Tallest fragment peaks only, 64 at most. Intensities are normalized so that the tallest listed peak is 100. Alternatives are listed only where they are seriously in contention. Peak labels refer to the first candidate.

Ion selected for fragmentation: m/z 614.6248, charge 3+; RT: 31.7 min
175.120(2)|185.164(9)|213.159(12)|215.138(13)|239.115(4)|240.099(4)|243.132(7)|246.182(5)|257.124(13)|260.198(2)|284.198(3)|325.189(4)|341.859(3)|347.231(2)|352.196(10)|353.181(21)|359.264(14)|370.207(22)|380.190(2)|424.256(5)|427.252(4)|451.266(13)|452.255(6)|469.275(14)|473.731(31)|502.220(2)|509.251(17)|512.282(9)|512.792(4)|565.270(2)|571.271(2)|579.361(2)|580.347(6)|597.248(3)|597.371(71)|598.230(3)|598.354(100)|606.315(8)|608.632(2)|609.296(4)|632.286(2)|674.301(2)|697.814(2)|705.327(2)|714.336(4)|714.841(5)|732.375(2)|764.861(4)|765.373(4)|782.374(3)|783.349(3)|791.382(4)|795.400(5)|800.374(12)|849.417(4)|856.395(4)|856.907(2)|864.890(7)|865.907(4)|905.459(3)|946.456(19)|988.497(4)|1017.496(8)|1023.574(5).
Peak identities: 260.198 is y2, 347.231 is y3, 795.400 is y7, 714.336 is y12++, 764.861 is y13++, 800.374 is y14++, 243.132 is b2, 782.374 is b7, 632.286 is b11++, 697.814 is b12++, 705.327 is y12-H2O++, 791.382 is y14-H2O++, 856.395 is y15-NH3++, 215.138 is a2, 608.632 is precursor-H2O+++, 714.841 is y12++ iso1
Best candidate: LEATHTEHQSEMTSLK (90%)
Mods: none
Calculated monoisotopic mass: 1840.8625 Da
Precursor error: -5.4 ppm

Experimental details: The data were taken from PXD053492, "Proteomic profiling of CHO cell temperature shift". This sample is of Cricetulus griseus origin. Experimental condition: strain: CHO-K1 (monoclonal antibody producing); material: cells; medium: SFM-II; treatment: temperature shift to 31 °C. Protease for the digest: trypsin. Peptides were fragmented with HCD and the spectra were recorded on Orbitrap Eclipse.